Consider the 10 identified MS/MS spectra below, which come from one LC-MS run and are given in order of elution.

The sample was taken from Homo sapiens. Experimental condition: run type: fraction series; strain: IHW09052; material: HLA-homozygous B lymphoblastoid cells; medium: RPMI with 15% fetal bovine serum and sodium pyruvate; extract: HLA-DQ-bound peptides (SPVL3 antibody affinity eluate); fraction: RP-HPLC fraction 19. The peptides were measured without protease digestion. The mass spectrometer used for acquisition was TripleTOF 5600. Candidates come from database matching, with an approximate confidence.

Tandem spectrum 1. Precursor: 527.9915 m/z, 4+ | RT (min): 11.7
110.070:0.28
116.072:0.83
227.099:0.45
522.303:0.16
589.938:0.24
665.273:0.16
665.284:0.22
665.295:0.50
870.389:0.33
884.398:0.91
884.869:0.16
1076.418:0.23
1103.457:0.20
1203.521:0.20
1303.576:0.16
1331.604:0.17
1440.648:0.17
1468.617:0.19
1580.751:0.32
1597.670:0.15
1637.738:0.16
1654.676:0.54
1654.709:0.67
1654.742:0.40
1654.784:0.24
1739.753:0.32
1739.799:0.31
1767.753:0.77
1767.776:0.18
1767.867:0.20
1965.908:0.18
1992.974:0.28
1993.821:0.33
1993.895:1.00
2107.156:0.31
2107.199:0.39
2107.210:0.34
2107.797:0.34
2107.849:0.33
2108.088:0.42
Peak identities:
y1 +P	116.07
b10	1203.52
b11 +Q	1331.60
b12 +H	1468.62
b13 +E	1597.67
b14 +G	1654.71
b15 +L	1767.78
b15 2+	884.40
b15 3+	589.94
b17 +PE	1993.90
b17 3+	665.30
y2-H2O	227.10
a12	1440.65
a15	1739.80
imm H	110.07
Putative peptide: GEEQRYTCHVQHEGLPEP [fairly high]
Precursor mass error: -0.6 ppm
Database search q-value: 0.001

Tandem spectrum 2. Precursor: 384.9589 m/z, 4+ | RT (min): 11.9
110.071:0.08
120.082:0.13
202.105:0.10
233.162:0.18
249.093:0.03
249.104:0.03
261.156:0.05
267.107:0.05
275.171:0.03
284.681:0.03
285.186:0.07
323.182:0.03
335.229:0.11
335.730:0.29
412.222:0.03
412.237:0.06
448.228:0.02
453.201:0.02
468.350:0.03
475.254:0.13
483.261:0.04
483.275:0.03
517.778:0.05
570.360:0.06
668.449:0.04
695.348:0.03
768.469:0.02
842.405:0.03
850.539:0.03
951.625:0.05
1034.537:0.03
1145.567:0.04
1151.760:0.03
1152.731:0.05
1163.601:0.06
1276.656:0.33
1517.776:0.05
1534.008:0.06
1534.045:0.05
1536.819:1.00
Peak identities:
y3 +GKA	275.17
y4 +H	412.24
y5 +A	483.26
y10	1034.54
y10 2+	517.78
y11 +E	1163.60
y12 +I	1276.66
y13 3+ +F	475.25
b2 +LF	261.16
y11-H2O	1145.57
a2	233.16
precursor	1536.82
int. HGK	323.18
imm H	110.07
imm F	120.08
Putative peptide: LFIEHSVEVAHGKA [high]
Precursor mass error: -2.0 ppm
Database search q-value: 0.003

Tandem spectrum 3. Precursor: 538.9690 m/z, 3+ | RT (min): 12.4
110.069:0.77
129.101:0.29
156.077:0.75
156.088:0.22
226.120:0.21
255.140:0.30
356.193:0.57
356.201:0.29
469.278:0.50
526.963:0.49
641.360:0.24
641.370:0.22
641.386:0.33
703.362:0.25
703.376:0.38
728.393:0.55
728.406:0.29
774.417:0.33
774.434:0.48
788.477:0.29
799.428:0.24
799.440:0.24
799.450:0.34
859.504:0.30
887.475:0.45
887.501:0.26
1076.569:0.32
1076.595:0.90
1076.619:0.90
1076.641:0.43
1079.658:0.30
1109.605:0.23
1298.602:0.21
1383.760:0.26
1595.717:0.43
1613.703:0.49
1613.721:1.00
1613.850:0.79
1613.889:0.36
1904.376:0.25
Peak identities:
y1 +H	156.08
y3 +TV	356.19
y4 +I	469.28
y6 +TA	641.36
y7 +S	728.39
y8 +A	799.43
b6	703.38
b8 +IA	887.50
b7-NH3	799.44
a8	859.50
imm H	110.07
Putative peptide: IDKKSMIASTAITVH [high]
Precursor mass error: +2.5 ppm
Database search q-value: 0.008

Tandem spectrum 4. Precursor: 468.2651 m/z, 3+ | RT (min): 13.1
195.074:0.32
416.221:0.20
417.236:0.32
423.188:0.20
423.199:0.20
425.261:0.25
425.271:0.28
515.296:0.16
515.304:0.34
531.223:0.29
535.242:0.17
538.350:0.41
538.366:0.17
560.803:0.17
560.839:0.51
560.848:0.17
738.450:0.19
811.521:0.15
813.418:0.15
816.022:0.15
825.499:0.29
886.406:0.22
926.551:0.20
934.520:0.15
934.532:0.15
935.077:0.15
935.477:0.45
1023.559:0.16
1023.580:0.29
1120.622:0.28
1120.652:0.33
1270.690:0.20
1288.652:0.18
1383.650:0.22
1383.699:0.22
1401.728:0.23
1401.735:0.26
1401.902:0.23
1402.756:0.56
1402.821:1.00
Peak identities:
y3 +HIR	425.26
y4 +I	538.35
y6 +TV	738.45
y7 +S	825.50
y8 +T	926.55
y9 +P	1023.58
y10 +P	1120.65
b2-NH3	195.07
Putative peptide: NPAPPTSTVIHIR [high]
Precursor mass error: +0.4 ppm
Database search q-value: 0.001

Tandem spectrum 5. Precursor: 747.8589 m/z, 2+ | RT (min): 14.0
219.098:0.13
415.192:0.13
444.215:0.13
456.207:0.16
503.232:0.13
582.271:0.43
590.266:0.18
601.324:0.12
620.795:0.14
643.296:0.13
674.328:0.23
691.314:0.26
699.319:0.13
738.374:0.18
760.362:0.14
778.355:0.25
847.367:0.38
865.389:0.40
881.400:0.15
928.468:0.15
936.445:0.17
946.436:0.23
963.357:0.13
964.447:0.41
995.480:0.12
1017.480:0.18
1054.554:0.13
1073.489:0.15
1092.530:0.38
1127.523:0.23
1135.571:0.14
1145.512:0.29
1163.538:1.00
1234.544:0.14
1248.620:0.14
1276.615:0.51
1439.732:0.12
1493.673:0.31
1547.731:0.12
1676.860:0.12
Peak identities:
y2 +AE	219.10
b4	503.23
b5 +S	590.27
b6 +T	691.31
b7 +S	778.36
b8 +S	865.39
b9 +V	964.45
b11 +QA	1163.54
b11 2+	582.27
b12 +L	1276.62
b13 2+ +A	674.33
y12-NH3	1234.54
b8-H2O	847.37
b9-H2O	946.44
b11-H2O	1145.51
Putative peptide: KDQMSTSSVQALAE [high]
Precursor mass error: +0.0 ppm
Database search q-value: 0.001

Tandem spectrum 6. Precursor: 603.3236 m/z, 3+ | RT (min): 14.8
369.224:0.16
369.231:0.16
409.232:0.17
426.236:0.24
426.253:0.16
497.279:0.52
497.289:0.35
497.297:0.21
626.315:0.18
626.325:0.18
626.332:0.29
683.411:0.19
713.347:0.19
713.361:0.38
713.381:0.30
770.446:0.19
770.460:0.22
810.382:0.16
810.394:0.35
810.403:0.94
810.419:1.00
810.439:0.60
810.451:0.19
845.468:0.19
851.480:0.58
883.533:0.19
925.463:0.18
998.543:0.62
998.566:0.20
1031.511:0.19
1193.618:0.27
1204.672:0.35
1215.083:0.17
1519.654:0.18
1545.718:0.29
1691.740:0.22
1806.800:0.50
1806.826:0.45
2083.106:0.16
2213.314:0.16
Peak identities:
y3 +PPR	369.22
y4 +G	426.25
y5 +A	497.28
y6 +E	626.33
y7 +S	713.36
y8 +P	810.40
b6	683.41
b7 +S	770.45
b8 +L	883.53
b9 +D	998.54
Putative peptide: VENKIVSLDPSEAGPPR [high]
Precursor mass error: +0.8 ppm
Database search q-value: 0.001

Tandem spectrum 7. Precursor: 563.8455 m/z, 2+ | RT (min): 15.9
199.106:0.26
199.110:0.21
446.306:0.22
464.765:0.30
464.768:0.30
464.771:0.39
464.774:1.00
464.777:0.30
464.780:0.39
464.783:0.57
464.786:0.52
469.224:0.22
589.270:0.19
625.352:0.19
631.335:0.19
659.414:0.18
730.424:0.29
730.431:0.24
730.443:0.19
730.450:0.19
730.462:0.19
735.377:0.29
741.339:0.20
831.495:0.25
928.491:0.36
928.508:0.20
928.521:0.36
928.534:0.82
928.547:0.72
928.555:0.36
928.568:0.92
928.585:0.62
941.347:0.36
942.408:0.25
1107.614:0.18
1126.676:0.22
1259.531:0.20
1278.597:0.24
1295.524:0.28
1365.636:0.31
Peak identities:
y4	446.31
y7 +AAA	659.41
y8 +A	730.44
y9 +T	831.50
y10 +P	928.55
y10 2+	464.78
Putative peptide: VVPTAAAAVSLK [fairly high]
Precursor mass error: +0.6 ppm
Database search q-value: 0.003

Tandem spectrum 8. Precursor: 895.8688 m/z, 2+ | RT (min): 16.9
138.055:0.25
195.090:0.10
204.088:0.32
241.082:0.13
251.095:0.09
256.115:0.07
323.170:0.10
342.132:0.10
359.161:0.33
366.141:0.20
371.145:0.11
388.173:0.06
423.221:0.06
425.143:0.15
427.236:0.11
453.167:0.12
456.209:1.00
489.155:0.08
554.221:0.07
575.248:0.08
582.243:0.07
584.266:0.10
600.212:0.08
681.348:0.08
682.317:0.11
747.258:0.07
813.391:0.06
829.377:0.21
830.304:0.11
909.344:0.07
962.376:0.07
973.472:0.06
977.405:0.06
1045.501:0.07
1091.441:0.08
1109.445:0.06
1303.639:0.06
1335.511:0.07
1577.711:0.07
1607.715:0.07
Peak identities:
y3 +PQD	359.16
y4 +P	456.21
y6 +PE	682.32
y7 +F	829.38
b6	747.26
b8 +TN	962.38
b9 +F	1109.45
b11 +PE	1335.51
y3-NH3	342.13
b2-H2O	241.08
b5-H2O	600.21
b7-H2O	830.30
b9-H2O	1091.44
Putative peptide: EEEETETNFPEPPQD [fairly high]
Precursor mass error: +3.6 ppm
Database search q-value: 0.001

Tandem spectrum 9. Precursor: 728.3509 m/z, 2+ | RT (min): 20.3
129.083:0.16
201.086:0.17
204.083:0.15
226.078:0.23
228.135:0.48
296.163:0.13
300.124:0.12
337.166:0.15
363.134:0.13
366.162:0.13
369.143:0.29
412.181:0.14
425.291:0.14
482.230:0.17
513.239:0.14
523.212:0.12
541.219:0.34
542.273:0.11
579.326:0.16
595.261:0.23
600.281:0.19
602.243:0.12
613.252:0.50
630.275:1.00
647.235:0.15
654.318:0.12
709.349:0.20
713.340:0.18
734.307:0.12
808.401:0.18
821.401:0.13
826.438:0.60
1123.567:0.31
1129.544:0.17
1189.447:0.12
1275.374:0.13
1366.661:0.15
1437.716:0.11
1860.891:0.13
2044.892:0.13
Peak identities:
y6	630.28
b2 +LN	228.14
b7	713.34
b8 +L	826.44
b11 +PAE	1123.57
b13 +NE	1366.66
y2-H2O	201.09
y6-NH3	613.25
int. PAEN	412.18
Putative peptide: LNVPDSSLPAENEA [fairly high]
Precursor mass error: -1.1 ppm
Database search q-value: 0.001

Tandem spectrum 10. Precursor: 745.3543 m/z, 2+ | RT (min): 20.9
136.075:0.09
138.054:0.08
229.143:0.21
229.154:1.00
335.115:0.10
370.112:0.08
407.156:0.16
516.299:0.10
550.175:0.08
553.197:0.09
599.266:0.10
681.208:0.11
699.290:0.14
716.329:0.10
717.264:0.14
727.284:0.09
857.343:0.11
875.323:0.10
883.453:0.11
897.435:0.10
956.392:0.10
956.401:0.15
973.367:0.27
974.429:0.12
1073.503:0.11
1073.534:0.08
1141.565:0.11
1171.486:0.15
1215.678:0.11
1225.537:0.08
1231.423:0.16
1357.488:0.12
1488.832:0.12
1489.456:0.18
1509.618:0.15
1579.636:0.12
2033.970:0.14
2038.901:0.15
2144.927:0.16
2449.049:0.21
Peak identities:
y2 +PL	229.15
y5 +VST	516.30
b6	717.26
b8 +TG	875.32
b8-H2O	857.34
b9-H2O	956.39
Putative peptide: NDQEETTGVVSTPL [fairly high]
Precursor mass error: -0.2 ppm
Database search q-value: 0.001